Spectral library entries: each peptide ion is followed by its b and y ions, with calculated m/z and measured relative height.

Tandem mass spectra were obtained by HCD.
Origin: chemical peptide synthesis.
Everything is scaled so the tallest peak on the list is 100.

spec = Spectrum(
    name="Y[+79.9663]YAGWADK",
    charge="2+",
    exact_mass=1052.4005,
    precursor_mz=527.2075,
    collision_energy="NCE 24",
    mass=np.array([147.1128, 262.1397, 333.1768, 407.1003, 478.1374, 519.2562, 535.1588, 576.2776, 647.3148, 721.2382, 792.2753, 810.3781]),
    height=np.array([6, 10, 21, 37, 12, 9, 4, 51, 100, 5, 6, 15]),
    ann=["y1", "y2", "y3", "b2", "b3", "y4", "b4", "y5", "y6", "b5", "b6", "y7"]
)

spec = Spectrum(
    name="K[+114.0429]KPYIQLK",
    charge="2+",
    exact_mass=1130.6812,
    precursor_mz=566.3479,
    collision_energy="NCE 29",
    mass=np.array([147.1128, 260.1969, 371.2401, 372.7238, 381.2314, 388.2554, 436.7531, 445.2789, 493.2951, 501.3395, 631.3562, 664.4028, 744.4403, 761.4556, 872.4988, 889.5505, 985.5829]),
    height=np.array([13, 11, 46, 1, 3, 7, 5, 2, 3, 4, 2, 3, 10, 100, 12, 5, 7]),
    ann=["y1", "y2", "b2", "b5(2+)", "y6(2+)", "y3", "b6(2+)", "y7(2+)", "b7(2+)", "y4", "b4", "y5", "b5", "y6", "b6", "y7", "b7"]
)

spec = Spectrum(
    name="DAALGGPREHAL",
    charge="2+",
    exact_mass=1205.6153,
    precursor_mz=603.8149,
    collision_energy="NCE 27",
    mass=np.array([132.1019, 187.0713, 203.1390, 258.1085, 340.1979, 371.1925, 390.2116, 418.7223, 428.2140, 469.2405, 475.2643, 485.2354, 502.7491, 510.7829, 538.2676, 546.3015, 722.3944, 738.3893, 779.4158, 836.4373, 867.4319, 949.5214, 1004.4908, 1020.5585]),
    height=np.array([3, 36, 13, 100, 7, 14, 3, 17, 6, 2, 40, 3, 85, 42, 89, 26, 11, 2, 19, 77, 9, 17, 8, 5]),
    ann=["y1", "b2", "y2", "b3", "y3", "b4", "y7(2+)", "y8(2+)", "b5", "y4", "y9(2+)", "b6", "b10(2+)", "y10(2+)", "b11(2+)", "y11(2+)", "y6", "b8", "y7", "y8", "b9", "y9", "b10", "y10"]
)

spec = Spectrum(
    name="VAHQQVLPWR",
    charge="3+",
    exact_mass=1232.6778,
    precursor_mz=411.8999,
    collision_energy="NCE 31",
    mass=np.array([175.1190, 229.6292, 282.6481, 308.1717, 361.1983, 436.2303, 458.2510, 564.2889, 571.3351, 663.3573, 670.4035, 926.5207]),
    height=np.array([24, 7, 7, 5, 8, 9, 100, 39, 16, 22, 3, 3]),
    ann=["y1", "y3(2+)", "b5(2+)", "b3", "y2", "b4", "y3", "b5", "y4", "b6", "y5", "y7"]
)

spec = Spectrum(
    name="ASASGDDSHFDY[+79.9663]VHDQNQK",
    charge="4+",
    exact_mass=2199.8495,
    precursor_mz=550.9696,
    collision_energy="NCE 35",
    mass=np.array([147.1128, 159.0764, 275.1714, 385.1830, 389.2143, 434.7172, 504.2086, 517.2729, 533.2192, 556.2321, 571.5615, 604.2209, 609.9039, 613.7455, 628.9110, 632.2998, 657.9217, 681.6007, 687.2797, 755.8092, 769.3588, 799.3252, 856.8387, 868.4272, 914.3521, 942.8629, 986.3789, 1111.4568, 1226.4838, 1373.5521]),
    height=np.array([28, 100, 10, 26, 18, 3, 11, 24, 17, 13, 15, 4, 14, 11, 40, 39, 69, 9, 34, 29, 43, 23, 16, 13, 12, 25, 20, 9, 14, 16]),
    ann=["y1", "b2", "y2", "y6(2+)", "y3", "y7(2+)", "y11(3+)", "y4", "y12(3+)", "y8(2+)", "y13(3+)", "b7", "y14(3+)", "y9(2+)", "y15(3+)", "y5", "y16(3+)", "y17(3+)", "y10(2+)", "y11(2+)", "y6", "y12(2+)", "y13(2+)", "y7", "y14(2+)", "y15(2+)", "y16(2+)", "y8", "y9", "y10"]
)

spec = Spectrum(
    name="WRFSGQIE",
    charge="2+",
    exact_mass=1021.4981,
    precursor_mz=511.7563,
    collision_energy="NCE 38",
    mass=np.array([148.0604, 261.1445, 317.6584, 343.1877, 490.2561, 577.2881, 634.3096, 762.3682, 836.4261, 875.4523]),
    height=np.array([44, 15, 7, 10, 2, 8, 27, 100, 8, 4]),
    ann=["y1", "y2", "b5(2+)", "b2", "b3", "b4", "b5", "b6", "y7", "b7"]
)

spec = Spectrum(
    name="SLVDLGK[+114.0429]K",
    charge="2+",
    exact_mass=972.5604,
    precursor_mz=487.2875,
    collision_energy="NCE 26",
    mass=np.array([147.1128, 201.1234, 300.1918, 387.2294, 389.2507, 415.2187, 443.7715, 446.2722, 559.3562, 674.3832, 773.4516, 827.4622]),
    height=np.array([3, 82, 12, 22, 5, 11, 4, 37, 34, 91, 100, 1]),
    ann=["y1", "b2", "b3", "y6(2+)", "y2", "b4", "y7(2+)", "y3", "y4", "y5", "y6", "b7"]
)

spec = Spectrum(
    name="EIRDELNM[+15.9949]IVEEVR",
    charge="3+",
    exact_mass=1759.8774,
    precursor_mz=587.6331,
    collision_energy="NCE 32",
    mass=np.array([175.1190, 274.1874, 316.1741, 399.2350, 403.2299, 435.7194, 446.2339, 503.2553, 509.2371, 514.2620, 532.2725, 615.3134, 631.3409, 643.3046, 744.4250, 756.3887, 870.4316, 891.4604, 1017.4670, 1130.5510]),
    height=np.array([8, 21, 2, 1, 12, 9, 2, 2, 21, 8, 51, 3, 100, 12, 33, 15, 25, 3, 16, 2]),
    ann=["y1", "y2", "y5(2+)", "b3", "y3", "b7(2+)", "y7(2+)", "y8(2+)", "b8(2+)", "b4", "y4", "b10(2+)", "y5", "b5", "y6", "b6", "b7", "y7", "b8", "b9"]
)